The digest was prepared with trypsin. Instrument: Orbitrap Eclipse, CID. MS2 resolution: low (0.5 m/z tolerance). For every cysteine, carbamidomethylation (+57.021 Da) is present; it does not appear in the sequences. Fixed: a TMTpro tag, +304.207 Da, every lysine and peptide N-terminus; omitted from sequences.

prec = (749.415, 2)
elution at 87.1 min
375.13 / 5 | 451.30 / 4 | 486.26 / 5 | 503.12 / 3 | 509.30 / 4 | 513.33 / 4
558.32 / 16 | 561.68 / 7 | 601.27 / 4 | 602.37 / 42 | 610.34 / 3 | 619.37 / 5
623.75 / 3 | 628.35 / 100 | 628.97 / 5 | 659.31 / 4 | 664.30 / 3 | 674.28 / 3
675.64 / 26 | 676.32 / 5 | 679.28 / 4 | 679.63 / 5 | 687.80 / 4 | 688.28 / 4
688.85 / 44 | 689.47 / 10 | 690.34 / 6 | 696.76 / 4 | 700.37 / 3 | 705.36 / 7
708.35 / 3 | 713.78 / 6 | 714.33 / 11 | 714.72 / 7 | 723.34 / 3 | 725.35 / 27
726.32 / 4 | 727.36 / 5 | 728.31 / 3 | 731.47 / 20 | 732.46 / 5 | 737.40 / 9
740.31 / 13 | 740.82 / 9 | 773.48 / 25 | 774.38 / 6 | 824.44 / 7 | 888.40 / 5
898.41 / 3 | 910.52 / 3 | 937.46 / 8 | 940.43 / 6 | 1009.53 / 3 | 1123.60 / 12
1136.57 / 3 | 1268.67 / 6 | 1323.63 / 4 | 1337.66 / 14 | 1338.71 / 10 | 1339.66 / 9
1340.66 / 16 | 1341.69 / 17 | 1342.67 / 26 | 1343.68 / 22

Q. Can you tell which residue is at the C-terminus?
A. Arginine [R].

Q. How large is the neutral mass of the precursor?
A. Mass (neutral) 1496.815 Da, computed as (m/z − 1.00728) × 2.

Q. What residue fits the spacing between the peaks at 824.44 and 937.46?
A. Subtraction gives 113.02, which matches the residue mass of leucine or isoleucine (L/I) (113.08).

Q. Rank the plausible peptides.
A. GFTDVIGELSR
Confidence in the match: confident

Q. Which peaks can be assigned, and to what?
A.
* 375.13 = y3
* 509.30 = b2
* 610.34 = b3
* 725.35 = b4
* 726.32 = b4 isotope
* 740.31 = p-H2O²⁺
* 773.48 = y7
* 774.38 = y7 isotope
* 824.44 = b5
* 888.40 = y8
* 937.46 = b6
* 1123.60 = b8
* 1136.57 = y10
* 1323.63 = b10

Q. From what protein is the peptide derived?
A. Xaa-Pro aminopeptidase (KY5_7929, A0A291QN39), residues 220 to 230.

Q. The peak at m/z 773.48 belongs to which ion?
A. You are looking at y7 at m/z 773.48, which corresponds to the last 7 residues (VIGELSR), charge 1+.

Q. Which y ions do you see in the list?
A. y3, y7, y8 and y10.

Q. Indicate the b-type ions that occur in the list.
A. b2, b3, b4, b5, b6, b8 and b10.